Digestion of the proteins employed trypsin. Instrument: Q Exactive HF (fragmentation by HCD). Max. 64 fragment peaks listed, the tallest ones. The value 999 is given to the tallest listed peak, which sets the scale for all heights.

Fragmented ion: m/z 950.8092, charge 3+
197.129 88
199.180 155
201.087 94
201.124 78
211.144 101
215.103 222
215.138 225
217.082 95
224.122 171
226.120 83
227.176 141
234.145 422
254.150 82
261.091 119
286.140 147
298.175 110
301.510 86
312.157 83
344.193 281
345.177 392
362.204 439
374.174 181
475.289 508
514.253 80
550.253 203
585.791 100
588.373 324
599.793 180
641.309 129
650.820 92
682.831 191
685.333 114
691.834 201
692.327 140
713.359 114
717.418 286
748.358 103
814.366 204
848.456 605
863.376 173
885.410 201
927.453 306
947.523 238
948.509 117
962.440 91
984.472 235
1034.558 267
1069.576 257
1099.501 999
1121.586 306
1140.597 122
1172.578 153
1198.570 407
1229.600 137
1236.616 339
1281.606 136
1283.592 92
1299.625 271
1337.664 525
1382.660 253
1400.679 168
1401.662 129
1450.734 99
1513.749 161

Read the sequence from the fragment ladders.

For precursor m/z 950.8092 and charge 3+: neutral mass 2849.406 Da.

The y-ion series, read from the C-terminus, with a start of 19.018 (water plus a proton):
y2 234.145: +215.127 = possibly K + S
y3 362.204: +128.059 = Q
y4 475.289: +113.085 = L/I
y5 588.373: +113.084 = L/I
y6 717.418: +129.045 = E
y7 848.456: +131.038 = M
y8 947.523: +99.067 = V
y9 1034.558: +87.035 = S
y10 1121.586: +87.028 = S
y11 1236.616: +115.030 = D
y12 1337.664: +101.048 = T
y13 1450.734: +113.070 = L/I
Intact peptide (MH+) less the final y ion: 1399.68 = residues left unassigned

We read the b series from the N-terminus, starting from a proton (1.007):
b2 215.103: +214.096 = possibly D + V
b3 286.140: +71.037 = A
b 685.333: +399.193 = residues left unassigned
b 814.366: +129.033 = E
b 927.453: +113.087 = L/I
b 984.472: +57.019 = G
b 1099.501: +115.029 = D
b 1198.570: +99.069 = V
b 1299.625: +101.055 = T
b 1400.679: +101.054 = T
b 1513.749: +113.070 = L/I

So far the sequence reads [214.096 Da]A[399.193 Da]ELGDVTTLTDSSVMELLQ[215.127 Da], with masses in place of the unread parts. Each L may be isoleucine.

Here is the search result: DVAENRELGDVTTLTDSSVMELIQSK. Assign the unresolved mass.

214.096 Da is DV, whose residues add up to 214.095.
399.193 Da is ENR, whose residues add up to 399.187.
215.127 Da is SK, whose residues add up to 215.127.
Total: 2849.396 Da calculated, 2849.406 Da from the precursor.

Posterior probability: 0.99
Matched peaks: {"y2": 234.145, "y3": 362.204, "y4": 475.289, "y5": 588.373, "y6": 717.418, "y7": 848.456, "y8": 947.523, "y9": 1034.558, "y10": 1121.586, "y11": 1236.616, "y12": 1337.664, "y13": 1450.734, "b2": 215.103, "b3": 286.140, "b6": 685.333, "b7": 814.366, "b8": 927.453, "b9": 984.472, "b10": 1099.501, "b10^2": 550.253, "b11": 1198.570, "b11^2": 599.793, "b12": 1299.625, "b13": 1400.679, "b14": 1513.749, "y3-H2O": 344.193, "y3-NH3": 345.177, "b12-H2O": 1281.606, "b12-H2O^2": 641.309, "b13-H2O": 1382.660, "b13-H2O^2": 691.834, "b13-NH3^2": 692.327, "int(TL-H2O)": 197.129, "int(LI-CO)": 199.180, "int(AE)": 201.087, "int(VT)": 201.124, "int(TL)": 215.138, "int(TD)": 217.082, "int(LI)": 227.176, "int(ME)": 261.091, "int(MEL)": 374.174}